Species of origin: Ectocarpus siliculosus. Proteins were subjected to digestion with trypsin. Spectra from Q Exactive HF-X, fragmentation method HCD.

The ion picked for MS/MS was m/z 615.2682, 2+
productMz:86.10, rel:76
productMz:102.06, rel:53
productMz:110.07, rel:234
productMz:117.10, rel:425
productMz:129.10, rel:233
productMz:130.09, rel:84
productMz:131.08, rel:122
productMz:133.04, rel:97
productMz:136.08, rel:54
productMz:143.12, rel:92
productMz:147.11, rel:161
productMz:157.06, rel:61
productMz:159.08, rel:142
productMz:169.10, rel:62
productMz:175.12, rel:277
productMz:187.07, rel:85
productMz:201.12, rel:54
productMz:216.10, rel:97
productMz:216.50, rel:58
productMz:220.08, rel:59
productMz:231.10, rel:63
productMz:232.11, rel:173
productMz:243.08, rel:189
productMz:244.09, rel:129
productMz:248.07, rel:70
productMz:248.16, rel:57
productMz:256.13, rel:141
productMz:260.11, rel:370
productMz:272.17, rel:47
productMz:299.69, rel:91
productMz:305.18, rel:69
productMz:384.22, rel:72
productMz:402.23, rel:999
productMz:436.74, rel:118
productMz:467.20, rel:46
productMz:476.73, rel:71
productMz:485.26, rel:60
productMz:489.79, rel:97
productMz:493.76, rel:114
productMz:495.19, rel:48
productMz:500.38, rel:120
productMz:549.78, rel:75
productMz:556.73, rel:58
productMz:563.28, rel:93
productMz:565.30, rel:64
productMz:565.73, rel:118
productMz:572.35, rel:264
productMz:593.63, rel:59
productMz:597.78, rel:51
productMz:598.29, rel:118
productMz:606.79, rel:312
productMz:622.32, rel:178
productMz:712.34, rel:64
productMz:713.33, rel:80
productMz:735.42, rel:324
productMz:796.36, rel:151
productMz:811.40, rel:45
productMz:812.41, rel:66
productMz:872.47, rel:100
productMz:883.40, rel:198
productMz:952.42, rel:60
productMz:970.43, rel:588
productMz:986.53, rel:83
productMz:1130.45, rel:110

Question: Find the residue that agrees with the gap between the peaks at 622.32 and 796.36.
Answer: Here the gap is 174.04, a match for cysteine (C) with propionamide with its residue mass of 174.05.

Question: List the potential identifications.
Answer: VC(cam)SSC(pam)GYPGTK
Chance of being right: 90%

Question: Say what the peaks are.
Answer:
y1+: 147.11
y2+: 248.16
y3+: 305.18
y4+: 402.23
y5+: 565.30
y6+: 622.32
y7+: 796.36
y8+: 883.40
y9+: 970.43
y10+: 1130.45
y10++: 565.73
b2+: 260.11
y1-H2O+: 129.10
y1-NH3+: 130.09
y4-H2O+: 384.22
y9-H2O+: 952.42
y10-H2O++: 556.73
a2+: 232.11
PGT internal: 256.13
imm C(cam): 133.04
imm Y: 136.08